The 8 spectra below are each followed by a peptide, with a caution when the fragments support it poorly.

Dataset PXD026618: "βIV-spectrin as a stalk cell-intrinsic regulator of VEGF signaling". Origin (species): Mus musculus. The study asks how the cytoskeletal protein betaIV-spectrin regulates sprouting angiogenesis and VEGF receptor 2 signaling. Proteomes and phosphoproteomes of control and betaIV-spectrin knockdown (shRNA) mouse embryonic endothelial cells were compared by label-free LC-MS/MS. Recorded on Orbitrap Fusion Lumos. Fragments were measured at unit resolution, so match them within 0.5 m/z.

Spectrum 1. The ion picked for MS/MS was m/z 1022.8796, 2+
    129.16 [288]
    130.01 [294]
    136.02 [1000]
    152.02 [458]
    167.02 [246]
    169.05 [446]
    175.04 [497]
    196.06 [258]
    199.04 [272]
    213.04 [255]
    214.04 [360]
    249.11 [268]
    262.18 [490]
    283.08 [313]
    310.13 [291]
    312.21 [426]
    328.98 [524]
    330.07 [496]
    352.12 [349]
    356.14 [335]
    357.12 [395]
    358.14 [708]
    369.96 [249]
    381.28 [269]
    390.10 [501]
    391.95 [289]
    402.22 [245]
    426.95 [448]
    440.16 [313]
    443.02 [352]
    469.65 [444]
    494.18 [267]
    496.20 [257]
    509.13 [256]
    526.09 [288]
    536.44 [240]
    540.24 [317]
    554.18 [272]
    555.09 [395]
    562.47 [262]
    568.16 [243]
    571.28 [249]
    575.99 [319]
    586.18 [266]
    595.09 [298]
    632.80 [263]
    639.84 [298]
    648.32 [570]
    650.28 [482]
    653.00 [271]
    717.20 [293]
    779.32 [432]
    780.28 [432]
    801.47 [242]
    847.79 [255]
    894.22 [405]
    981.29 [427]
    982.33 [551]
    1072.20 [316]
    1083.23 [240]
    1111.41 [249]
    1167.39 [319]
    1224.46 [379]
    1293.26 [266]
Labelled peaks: 175.04 [y1+ +R]; 262.18 [y2+ +S]; 390.10 [y3+ +Q]; 650.28 [y5+ +FL]; 779.32 [y6+ +E]; 894.22 [y7+ +D]; 981.29 [y8+ +S]; 1167.39 [y10+ +GE]; 1224.46 [y11+ +G]; 214.04 [b2+ +VN]; 196.06 [b2-H2O+]; 283.08 [b3-H3PO4+]; 369.96 [b4-H3PO4+]; 780.28 [b8-H3PO4+]
Peptide: VNS[Phospho]SGES[Phospho]GGESDEFLQSR 60%; else VNSS[Phospho]GES[Phospho]GGESDEFLQSR 30%; else VNS[Phospho]S[Phospho]GESGGESDEFLQSR 10%

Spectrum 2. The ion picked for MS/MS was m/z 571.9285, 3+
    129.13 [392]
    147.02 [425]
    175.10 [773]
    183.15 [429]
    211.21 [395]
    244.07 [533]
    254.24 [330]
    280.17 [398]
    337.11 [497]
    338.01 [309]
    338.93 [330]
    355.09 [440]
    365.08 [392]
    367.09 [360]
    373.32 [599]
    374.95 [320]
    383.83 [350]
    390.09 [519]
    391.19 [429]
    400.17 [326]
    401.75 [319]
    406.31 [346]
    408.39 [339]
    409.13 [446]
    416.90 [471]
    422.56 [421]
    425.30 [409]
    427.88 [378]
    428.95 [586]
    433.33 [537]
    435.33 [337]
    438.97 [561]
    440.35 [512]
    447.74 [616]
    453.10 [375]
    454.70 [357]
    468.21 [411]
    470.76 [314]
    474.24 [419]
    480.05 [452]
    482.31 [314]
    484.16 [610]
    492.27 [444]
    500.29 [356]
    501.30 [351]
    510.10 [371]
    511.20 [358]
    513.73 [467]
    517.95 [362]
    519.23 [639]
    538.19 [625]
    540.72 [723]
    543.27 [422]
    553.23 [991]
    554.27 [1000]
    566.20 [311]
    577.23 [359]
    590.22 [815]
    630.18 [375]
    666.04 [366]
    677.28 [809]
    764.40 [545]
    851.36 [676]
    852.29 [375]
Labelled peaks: 175.10 [y1+ +R]; 390.09 [y3+ +NT]; 519.23 [y4+ +E]; 590.22 [y5+ +A]; 677.28 [y6+ +S]; 851.36 [y8+ +SS]; 453.10 [b4+]; 355.09 [b4-H3PO4+]; 468.21 [b5-H3PO4+]; 764.40 [y7+ or b7+]; 852.29 [y8+ M+1]
Peptide: S[Phospho]STPLPTVSSSAENTR 40%; else SST[Phospho]PLPTVSSSAENTR 40%; else SS[Phospho]TPLPTVSSSAENTR 20%

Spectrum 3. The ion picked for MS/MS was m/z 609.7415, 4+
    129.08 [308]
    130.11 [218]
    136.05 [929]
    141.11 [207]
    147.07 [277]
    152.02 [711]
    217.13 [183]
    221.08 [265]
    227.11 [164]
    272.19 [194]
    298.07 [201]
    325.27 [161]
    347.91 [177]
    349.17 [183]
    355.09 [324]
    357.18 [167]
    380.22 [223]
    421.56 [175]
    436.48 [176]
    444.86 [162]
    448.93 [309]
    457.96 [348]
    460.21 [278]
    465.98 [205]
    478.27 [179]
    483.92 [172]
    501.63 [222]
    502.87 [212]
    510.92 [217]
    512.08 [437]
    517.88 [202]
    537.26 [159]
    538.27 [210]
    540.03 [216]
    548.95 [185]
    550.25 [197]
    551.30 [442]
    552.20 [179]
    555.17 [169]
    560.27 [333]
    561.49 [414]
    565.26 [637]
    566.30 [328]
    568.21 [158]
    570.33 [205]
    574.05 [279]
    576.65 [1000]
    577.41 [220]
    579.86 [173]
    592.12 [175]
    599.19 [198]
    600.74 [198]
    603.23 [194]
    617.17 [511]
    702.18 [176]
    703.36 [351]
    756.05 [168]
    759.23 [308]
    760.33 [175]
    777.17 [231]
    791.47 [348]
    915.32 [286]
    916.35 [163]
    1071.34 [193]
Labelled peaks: 147.07 [y1+ +K]; 349.17 [y3+ +SD]; 478.27 [y4+ +E]; 565.26 [y5+ +S]; 702.18 [y6+ +H]; 759.23 [y7+ +G]; 380.22 [y7++]; 915.32 [y9+ +GV]; 568.21 [y11++ +GY]; 617.17 [b5+]; 550.25 [b9++]; 129.08 [y1-H2O+]; 599.19 [b5-H2O+]; 1071.34 [a9+]; 457.96 [b8-H3PO4++ or y9++]; 136.05 [imm(Y)]; 760.33 [y7+ M+1]; 916.35 [y9+ M+1]
Peptide: ERDSELS[Phospho]DSDSGYGVGHSESDK 50%; else ERDSELSDS[Phospho]DSGYGVGHSESDK 30%; else ERDSELSDSDS[Phospho]GYGVGHSESDK 15%

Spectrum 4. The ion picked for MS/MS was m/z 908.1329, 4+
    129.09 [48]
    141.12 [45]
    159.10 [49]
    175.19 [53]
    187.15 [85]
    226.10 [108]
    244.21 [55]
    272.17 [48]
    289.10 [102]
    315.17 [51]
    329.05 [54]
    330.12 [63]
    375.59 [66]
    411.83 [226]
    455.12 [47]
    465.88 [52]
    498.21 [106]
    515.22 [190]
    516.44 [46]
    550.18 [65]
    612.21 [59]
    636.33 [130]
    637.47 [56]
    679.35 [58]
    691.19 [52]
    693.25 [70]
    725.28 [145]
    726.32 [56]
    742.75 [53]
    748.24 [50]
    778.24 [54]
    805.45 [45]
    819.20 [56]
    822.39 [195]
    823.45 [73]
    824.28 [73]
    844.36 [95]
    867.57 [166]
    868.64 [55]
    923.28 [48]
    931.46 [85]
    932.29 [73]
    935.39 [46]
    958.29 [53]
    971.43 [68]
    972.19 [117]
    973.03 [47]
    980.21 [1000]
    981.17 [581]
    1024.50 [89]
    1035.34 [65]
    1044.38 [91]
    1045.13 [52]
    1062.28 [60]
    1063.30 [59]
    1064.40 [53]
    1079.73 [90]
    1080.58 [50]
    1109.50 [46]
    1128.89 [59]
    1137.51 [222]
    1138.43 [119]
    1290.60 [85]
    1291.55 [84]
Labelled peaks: 175.19 [y1+ +R]; 289.10 [y2+ +N]; 515.22 [y4+ +PE]; 725.28 [y6+ +PI]; 822.39 [y7+ +P]; 411.83 [y7++]; 935.39 [y8+ +I]; 1290.60 [y11+ +PEE]; 867.57 [y15++]; 931.46 [y16++ +Q]; 980.21 [y17++ +P]; 1044.38 [y18++ +Q]; 1079.73 [y19++ +A]; 1137.51 [y20++ +D]; 272.17 [y2-NH3+]; 498.21 [y4-NH3+]; 805.45 [y7-NH3+]; 550.18 [b5-H3PO4+]; 726.32 [y6+ M+1]; 823.45 [y7+ M+1]; 1291.55 [y11+ M+1]
Peptide: S[Phospho]PSS[Phospho]ES[Phospho]EAENVDAQPQSTVRPEEIPPIPENR 45%; else S[Phospho]PS[Phospho]SES[Phospho]EAENVDAQPQSTVRPEEIPPIPENR 30%; else SPS[Phospho]S[Phospho]ES[Phospho]EAENVDAQPQSTVRPEEIPPIPENR 10%; else S[Phospho]PS[Phospho]S[Phospho]ESEAENVDAQPQSTVRPEEIPPIPENR 10%

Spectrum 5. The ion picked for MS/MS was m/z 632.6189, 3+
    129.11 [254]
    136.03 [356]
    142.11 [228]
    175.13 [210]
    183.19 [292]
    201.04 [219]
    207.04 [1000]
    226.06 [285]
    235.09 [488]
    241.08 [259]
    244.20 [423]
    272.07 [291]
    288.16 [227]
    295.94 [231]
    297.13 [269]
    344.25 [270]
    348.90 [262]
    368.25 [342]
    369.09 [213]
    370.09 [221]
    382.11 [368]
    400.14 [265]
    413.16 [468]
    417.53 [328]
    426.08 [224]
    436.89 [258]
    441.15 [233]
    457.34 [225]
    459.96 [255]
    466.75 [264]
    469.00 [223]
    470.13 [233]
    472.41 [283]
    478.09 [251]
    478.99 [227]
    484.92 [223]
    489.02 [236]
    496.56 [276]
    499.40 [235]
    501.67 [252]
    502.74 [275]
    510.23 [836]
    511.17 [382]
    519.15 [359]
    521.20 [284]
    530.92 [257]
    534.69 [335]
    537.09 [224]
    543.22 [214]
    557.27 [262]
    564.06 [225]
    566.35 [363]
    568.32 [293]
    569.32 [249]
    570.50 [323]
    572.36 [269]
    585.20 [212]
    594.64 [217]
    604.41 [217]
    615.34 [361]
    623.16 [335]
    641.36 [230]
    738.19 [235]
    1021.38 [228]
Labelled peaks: 413.16 [y3+ +HEK]; 510.23 [y4+ +P]; 623.16 [y5+ +L]; 738.19 [y6+ +D]; 502.74 [y8++ +S[Phospho]V]; 235.09 [b2+ +SF]; 478.09 [b4+ +EN]; 129.11 [y1-H2O+]; 604.41 [y11-H3PO4++]; 530.92 [b10-H3PO4++]; 207.04 [a2+]; 511.17 [y4+ M+1]
Peptide: SFENISVDS[Phospho]VDLPHEK 98%
Mods: phosphorylation on S9

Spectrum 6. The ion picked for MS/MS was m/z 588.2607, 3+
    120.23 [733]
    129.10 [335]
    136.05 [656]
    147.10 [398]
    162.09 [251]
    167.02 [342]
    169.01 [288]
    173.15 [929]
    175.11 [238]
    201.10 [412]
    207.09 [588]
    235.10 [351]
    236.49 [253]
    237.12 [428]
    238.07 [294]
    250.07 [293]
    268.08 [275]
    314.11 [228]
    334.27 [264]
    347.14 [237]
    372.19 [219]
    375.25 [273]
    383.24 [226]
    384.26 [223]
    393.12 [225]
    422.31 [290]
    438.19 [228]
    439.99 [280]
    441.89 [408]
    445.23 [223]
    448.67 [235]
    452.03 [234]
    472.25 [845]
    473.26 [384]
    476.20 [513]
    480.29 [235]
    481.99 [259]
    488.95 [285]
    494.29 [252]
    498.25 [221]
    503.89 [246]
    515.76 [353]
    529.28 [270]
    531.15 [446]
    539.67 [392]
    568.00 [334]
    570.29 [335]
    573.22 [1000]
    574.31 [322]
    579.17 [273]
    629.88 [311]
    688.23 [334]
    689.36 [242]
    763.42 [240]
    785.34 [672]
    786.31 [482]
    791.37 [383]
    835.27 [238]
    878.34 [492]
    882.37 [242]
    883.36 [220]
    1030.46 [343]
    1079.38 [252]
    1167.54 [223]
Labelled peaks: 175.11 [y1+ +R]; 375.25 [y3+ +SL]; 472.25 [y4+ +P]; 236.49 [y4++]; 573.22 [y5+ +T]; 688.23 [y6+ +D]; 785.34 [y7+ +P]; 393.12 [y7++]; 882.37 [y8+ +P]; 441.89 [y8++]; 235.10 [b2+ +FS]; 476.20 [y9-H3PO4++]; 529.28 [b9-H2O++]; 207.09 [a2+]; 136.05 [imm(Y)]; 574.31 [y5+ M+1]
Peptide: FSTYSQS[Phospho]PPDTPSLR 80%; else FSTYS[Phospho]QSPPDTPSLR 10%

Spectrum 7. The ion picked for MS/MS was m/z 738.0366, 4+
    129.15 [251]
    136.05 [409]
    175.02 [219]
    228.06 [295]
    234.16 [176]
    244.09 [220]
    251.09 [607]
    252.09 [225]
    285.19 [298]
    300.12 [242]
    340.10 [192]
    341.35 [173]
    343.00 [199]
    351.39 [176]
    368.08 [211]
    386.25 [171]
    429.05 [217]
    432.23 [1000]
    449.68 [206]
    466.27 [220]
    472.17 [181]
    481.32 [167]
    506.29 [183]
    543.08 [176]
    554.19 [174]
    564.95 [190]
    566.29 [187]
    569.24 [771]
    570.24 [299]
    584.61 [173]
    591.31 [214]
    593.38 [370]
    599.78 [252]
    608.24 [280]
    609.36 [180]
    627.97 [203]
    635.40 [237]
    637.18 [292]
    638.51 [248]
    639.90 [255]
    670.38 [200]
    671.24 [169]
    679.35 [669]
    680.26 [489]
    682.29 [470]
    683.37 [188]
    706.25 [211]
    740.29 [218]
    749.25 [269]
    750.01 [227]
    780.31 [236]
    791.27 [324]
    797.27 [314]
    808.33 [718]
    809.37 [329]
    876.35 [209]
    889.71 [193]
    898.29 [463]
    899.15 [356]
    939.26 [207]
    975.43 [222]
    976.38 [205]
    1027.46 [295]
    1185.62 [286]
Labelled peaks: 175.02 [y1+ +R]; 432.23 [y4+ +GSL]; 569.24 [y5+ +H]; 285.19 [y5++]; 682.29 [y6+ +L]; 797.27 [y7+ +D]; 898.29 [y8+ +T]; 449.68 [y8++]; 1027.46 [y9+ +E]; 564.95 [y10++ +T]; 1185.62 [y11+ +G]; 593.38 [y11++]; 251.09 [b2+ +LH]; 608.24 [b5+ +NEN]; 679.35 [b6+ +A]; 340.10 [b6++]; 808.33 [b7+ +E]; 791.27 [b7-NH3+]; 780.31 [y7-NH3+ or a7+]; 939.26 [b8+ or y17-H2O++]; 570.24 [y5+ M+1]; 683.37 [y6+ M+1]; 809.37 [b7+ M+1]
Peptide: LHNENAEMDS[Phospho]DS[Phospho]SSSGTETDLHGSLR 25%; else LHNENAEMDS[Phospho]DSS[Phospho]SSGTETDLHGSLR 15%; else LHNENAEMDSDS[Phospho]S[Phospho]SSGTETDLHGSLR 15%; else LHNENAEMDSDS[Phospho]SSS[Phospho]GTETDLHGSLR 10%

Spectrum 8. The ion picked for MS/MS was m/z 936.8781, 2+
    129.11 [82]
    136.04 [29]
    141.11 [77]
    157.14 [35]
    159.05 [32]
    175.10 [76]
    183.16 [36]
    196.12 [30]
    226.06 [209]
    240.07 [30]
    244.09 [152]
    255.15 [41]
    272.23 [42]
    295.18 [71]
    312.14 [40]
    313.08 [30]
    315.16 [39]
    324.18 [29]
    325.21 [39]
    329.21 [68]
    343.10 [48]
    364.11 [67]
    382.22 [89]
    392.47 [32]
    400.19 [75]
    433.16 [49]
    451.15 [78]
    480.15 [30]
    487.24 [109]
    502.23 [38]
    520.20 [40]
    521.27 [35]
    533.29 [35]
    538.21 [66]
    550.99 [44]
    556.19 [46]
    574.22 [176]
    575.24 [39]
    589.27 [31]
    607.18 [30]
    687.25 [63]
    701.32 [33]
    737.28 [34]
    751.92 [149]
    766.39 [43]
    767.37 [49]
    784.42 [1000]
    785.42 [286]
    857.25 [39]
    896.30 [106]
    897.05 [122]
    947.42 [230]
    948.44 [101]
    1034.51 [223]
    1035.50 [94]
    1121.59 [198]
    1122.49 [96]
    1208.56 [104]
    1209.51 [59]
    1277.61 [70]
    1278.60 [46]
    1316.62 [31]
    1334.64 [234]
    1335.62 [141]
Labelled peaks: 175.10 [y1+ +R]; 272.23 [y2+ +P]; 329.21 [y3+ +G]; 400.19 [y4+ +A]; 487.24 [y5+ +S]; 574.22 [y6+ +S]; 687.25 [y7+ +I]; 784.42 [y8+ +P]; 947.42 [y9+ +Y]; 1034.51 [y10+ +S]; 1121.59 [y11+ +S]; 1208.56 [y12+ +S]; 312.14 [y3-NH3+]; 382.22 [y4-H2O+]; 556.19 [y6-H2O+]; 766.39 [y8-H2O+]; 767.37 [y8-NH3+]; 1277.61 [y13-H2O+]; 1334.64 [y14-H2O+]; 324.18 [b3-H3PO4+]; 480.15 [b5-H3PO4+]; 136.04 [imm(Y)]; 575.24 [y6+ M+1]; 785.42 [y8+ M+1]; 948.44 [y9+ M+1]; 1035.50 [y10+ M+1]; 1122.49 [y11+ M+1]; 1209.51 [y12+ M+1]
Peptide: SS[Phospho]S[Phospho]VGSSSSYPISSAGPR 30%; else SS[Phospho]SVGS[Phospho]SSSYPISSAGPR 30%; else SSS[Phospho]VGS[Phospho]SSSYPISSAGPR 15%; else S[Phospho]SSVGS[Phospho]SSSYPISSAGPR 10%